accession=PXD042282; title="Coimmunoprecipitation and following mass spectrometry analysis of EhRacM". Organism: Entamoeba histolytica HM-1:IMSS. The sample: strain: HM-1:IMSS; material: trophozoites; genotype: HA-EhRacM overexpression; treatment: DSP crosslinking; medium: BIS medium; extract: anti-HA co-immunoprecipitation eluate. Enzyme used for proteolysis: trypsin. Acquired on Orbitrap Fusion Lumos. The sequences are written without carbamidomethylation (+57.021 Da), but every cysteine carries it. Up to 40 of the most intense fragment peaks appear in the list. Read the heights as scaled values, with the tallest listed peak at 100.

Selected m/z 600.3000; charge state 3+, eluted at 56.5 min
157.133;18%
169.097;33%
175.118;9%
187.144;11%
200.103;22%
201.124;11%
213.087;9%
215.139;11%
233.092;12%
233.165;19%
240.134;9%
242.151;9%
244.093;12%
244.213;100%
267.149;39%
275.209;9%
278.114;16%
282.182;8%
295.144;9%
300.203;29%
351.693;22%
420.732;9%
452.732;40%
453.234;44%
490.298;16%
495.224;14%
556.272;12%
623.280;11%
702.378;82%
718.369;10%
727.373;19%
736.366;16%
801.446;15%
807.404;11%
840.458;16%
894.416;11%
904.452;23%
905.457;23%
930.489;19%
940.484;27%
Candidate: YNETFTIEVPDSQKK (90%)
Modifications: none
Monoisotopic mass: 1797.8785 Da
Bond coverage: 6 of 14
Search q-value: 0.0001
Protein: Protein kinase, putative (EHI_053060, C4M3C4)
Location: 52-66
Observed mass: 1797.878 Da
Peaks accounted for:
  275.21 y2
  278.11 b2
  351.69 y6(2+)
  490.30 y4
  556.27 PDSQK internal
  702.38 y6
  801.45 y7
  930.49 y8